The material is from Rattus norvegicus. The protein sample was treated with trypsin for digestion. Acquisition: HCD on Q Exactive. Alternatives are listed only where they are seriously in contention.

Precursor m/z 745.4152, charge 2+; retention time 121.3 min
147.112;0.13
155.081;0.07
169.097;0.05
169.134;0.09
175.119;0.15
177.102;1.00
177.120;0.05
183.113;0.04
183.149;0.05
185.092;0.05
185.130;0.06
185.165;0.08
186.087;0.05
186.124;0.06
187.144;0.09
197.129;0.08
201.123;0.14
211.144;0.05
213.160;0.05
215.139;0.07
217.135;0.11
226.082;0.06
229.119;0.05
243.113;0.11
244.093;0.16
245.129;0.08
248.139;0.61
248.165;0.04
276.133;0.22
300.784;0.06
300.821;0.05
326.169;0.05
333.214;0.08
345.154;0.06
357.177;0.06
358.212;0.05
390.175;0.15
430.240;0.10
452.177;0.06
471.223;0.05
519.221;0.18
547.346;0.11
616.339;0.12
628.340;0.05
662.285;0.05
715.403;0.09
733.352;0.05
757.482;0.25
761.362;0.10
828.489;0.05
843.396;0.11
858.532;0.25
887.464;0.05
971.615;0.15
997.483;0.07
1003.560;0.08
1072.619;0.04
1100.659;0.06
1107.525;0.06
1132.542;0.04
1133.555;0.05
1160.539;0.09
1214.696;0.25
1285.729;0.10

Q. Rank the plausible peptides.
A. (+57.02)-FANEITPITISVK
Certainty: high

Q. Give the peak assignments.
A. 147.112 = y1, 333.214 = y3, 547.346 = y5, 757.482 = y7, 858.532 = y8, 971.615 = y9, 1100.659 = y10, 1214.696 = y11, 1285.729 = y12, 276.133 = b2, 390.175 = b3, 519.221 = b4, 733.352 = b6, 177.102 = a1, 248.139 = a2, 183.113 = internal-IS-H2O, 183.149 = internal-PI-CO, 186.087 = internal-AN, 187.144 = internal-IT-CO, 197.129 = internal-IT-H2O, 201.123 = internal-IS, 211.144 = internal-PI, 215.139 = internal-IT, 226.082 = internal-NE-H2O, 244.093 = internal-NE, 357.177 = internal-NEI

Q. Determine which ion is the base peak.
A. The ion at m/z 177.102 is a1, corresponding to the first residue (F), charge 1+, minus CO.

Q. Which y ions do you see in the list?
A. y1, y3, y5, y7, y8, y9, y10, y11 and y12.

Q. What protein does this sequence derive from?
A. Acetyl-CoA acetyltransferase, mitochondrial (Acat1, P17764), residues 228 to 240.